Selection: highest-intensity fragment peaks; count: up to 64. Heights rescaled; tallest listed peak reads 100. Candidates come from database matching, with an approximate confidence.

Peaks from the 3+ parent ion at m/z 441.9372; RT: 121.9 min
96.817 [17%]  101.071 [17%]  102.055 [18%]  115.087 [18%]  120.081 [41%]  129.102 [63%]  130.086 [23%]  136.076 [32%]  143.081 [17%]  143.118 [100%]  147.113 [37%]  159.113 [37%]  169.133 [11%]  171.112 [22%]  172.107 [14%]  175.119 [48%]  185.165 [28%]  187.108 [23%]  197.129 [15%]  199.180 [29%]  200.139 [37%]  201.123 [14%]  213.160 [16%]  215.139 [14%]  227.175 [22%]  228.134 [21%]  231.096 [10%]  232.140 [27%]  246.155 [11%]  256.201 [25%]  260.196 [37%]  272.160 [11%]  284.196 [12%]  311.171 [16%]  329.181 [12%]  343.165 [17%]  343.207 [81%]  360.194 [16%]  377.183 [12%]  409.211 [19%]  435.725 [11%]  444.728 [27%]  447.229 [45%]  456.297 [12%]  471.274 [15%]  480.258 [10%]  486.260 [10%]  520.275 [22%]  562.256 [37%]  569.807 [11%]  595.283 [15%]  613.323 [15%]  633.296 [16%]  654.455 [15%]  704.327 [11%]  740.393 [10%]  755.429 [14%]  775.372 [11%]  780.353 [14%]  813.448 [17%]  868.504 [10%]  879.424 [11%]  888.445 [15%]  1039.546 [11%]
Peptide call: [Carbamidomethyl]-LLVKEDIIPAR - moderate
Precursor neutral mass: 1322.790 Da
Fragment ions: 102.055 = immonium E; 143.118 = a1; 171.112 = b1; 172.107 = y3++; 175.119 = y1; 246.155 = y2; 256.201 = a2; 284.196 = b2; 343.207 = y3; 456.297 = y4; 471.274 = y8++; 755.429 = b6; 813.448 = y7; 868.504 = b7

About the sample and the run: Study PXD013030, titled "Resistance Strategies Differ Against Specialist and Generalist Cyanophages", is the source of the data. Recorded for this sample: organism: Synechococcus; treatment: cyanophage infection. Proteolysis was carried out with trypsin. The fragmentation method was HCD, and the measurements were made on Q Exactive.